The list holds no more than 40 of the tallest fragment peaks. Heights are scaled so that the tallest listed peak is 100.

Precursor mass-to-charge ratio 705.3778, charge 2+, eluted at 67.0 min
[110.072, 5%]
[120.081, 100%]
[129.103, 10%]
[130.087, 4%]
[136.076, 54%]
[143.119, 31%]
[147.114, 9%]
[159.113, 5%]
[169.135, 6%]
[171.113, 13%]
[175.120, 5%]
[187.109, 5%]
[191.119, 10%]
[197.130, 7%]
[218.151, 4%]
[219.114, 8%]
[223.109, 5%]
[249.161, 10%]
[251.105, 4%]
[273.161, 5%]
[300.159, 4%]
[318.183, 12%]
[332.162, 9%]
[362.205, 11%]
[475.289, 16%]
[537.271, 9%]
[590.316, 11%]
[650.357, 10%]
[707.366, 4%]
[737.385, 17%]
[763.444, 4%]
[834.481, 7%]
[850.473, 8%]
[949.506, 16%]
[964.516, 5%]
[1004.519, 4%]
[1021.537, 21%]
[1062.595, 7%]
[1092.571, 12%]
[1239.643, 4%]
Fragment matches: 120.08 (Imm-F), 129.10 (y1-H2O), 130.09 (y1-NH3), 143.12 (a2), 147.11 (y1), 171.11 (b2), 191.12 (int(FA-CO)), 218.15 (y2), 219.11 (int(FA)), 318.18 (b3), 362.21 (y4), 475.29 (y5), 590.32 (y6), 737.39 (y7), 850.47 (y8), 964.52 (y9), 1004.52 (y10-NH3), 1021.54 (y10), 1092.57 (y11), 1239.64 (y12)
Likeliest peptide: GIFAGNIFDLGSAK
Confidence: 99%
Not ruled out: n/a
Formula: C65H100N16O19 | Calculated mass: 1408.7351 Da | Error: +4.2 ppm | Explained intensity: 63% | Backbone bonds with an ion: 11 of 13 | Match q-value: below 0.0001 | Residues the ladder does not order: G1-I2, G11-S12

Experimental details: Cleaved with trypsin. Precursors were fragmented using HCD.